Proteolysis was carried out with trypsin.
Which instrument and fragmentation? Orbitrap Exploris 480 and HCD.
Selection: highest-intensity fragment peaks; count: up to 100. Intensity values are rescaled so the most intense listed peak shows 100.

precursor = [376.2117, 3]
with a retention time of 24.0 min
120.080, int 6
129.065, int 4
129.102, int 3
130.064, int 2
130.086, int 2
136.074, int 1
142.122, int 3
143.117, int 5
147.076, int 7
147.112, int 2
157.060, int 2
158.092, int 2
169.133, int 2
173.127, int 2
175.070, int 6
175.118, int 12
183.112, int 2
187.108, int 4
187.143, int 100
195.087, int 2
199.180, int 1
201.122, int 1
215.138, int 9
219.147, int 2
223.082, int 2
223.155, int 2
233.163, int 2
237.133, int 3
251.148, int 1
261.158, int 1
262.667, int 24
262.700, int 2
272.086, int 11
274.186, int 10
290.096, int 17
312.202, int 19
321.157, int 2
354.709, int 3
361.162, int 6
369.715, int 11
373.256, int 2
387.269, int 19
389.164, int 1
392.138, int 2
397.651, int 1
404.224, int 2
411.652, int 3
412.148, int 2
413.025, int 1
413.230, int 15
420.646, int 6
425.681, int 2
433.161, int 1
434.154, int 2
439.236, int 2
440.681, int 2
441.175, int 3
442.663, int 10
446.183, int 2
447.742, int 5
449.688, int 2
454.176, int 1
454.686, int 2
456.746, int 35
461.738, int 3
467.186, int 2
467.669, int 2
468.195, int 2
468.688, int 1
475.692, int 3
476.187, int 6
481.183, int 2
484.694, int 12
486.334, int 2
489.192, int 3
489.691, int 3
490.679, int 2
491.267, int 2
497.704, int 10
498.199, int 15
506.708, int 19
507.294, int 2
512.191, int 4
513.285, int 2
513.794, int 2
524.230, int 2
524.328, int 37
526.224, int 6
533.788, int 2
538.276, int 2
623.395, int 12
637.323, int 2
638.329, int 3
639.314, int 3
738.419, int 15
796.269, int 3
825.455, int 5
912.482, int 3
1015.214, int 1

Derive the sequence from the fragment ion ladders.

Neutral precursor mass: 1125.613 Da, from m/z 376.2117 at charge 3+.

y series from the C-terminal end, starting value H2O + H+ (19.018):
y1 175.118: +156.100 = R
y2 274.186: +99.068 = V
y3 387.269: +113.083 = L/I
y4 524.328: +137.059 = H
y5 623.395: +99.067 = V
y6 738.419: +115.024 = D
y7 825.455: +87.036 = S
y8 912.482: +87.027 = S
MH+ - last y ion: 214.14 = a gap (could be L/I + T, in either order)

The steps fix [214.14]SSDVHLVR, where a mass stands for residues that they leave open. I and L are not distinguished.

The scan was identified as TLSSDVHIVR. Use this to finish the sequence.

The gap of 214.14 is TL, calculated 214.132.
The whole peptide comes to 1125.614 Da, against 1125.613 measured.

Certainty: 99%
Peak annotations: 175.118 y1, 274.186 y2, 387.269 y3, 524.328 y4, 262.667 y4++, 623.395 y5, 312.202 y5++, 738.419 y6, 369.715 y6++, 825.455 y7, 413.230 y7++, 912.482 y8, 456.746 y8++, 513.285 y9++, 215.138 b2, 158.092 y1-NH3, 404.224 y7-H2O++, 447.742 y8-H2O++, 187.143 a2, 147.076 int(SS-CO), 157.060 int(SS-H2O), 173.127 int(LS-CO), 175.070 int(SS), 183.112 int(LS-H2O), 201.122 int(LS), 223.155 int(HI-CO), 237.133 int(VH), 251.148 int(HI), 272.086 int(SSD-H2O), 290.096 int(SSD), 389.164 int(SSDV)